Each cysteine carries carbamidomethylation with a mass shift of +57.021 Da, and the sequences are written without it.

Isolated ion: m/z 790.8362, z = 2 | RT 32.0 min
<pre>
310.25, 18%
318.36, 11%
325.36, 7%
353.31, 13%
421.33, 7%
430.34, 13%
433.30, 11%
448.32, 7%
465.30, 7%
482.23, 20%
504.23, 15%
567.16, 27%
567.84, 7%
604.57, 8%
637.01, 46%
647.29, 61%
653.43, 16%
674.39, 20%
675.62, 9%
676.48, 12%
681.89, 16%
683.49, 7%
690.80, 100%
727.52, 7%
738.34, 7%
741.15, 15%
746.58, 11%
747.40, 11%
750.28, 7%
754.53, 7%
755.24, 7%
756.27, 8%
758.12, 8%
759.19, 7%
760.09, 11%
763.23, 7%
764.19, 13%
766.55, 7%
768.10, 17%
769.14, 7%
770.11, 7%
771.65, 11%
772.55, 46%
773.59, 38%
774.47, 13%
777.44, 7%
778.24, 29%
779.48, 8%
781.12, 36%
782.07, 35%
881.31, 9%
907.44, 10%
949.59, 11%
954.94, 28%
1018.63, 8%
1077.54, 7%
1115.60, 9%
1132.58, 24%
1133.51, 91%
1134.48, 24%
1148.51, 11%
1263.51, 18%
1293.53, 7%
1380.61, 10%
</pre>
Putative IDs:
1. SISCPSCN[+0.9840]GLADGNK | confident, 99%
Chemical formula: C61H101N19O26S2
Calculated mass: 1579.6607 Da
Precursor mass error: -1.8 ppm
Matched intensity: 42%
Bond coverage: 9 of 14
Protein: Teneurin-4 (Tenm4, Q3UHK6)
Protein positions: 1216-1230
Stretches of unproven order: P5-S6, C7-N8, G9-L10, G13-K15
Annotated peaks: 318.36 is y3; 433.30 is y4; 504.23 is y5; 674.39 is y7; 949.59 is y9; 1133.51 is y11; 567.16 is y11^2+; 1293.53 is y12; 647.29 is y12^2+; 1380.61 is y13; 690.80 is y13^2+; 747.40 is y14^2+; 448.32 is b4; 907.44 is b8; 1077.54 is b10; 1148.51 is b11; 1263.51 is b12; 738.34 is y14-H2O^2+; 430.34 is b4-H2O; 1134.48 is y11 13C

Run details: Taxon: Mus musculus. Sample conditions: run type: fraction series; material: brain; extract: whole proteome, in-gel tryptic digest; fraction: 2. Proteins were proteolysed with trypsin. Instrument used: LTQ Orbitrap. Fragmentation used: CID. Fragment tolerance: 0.5 m/z.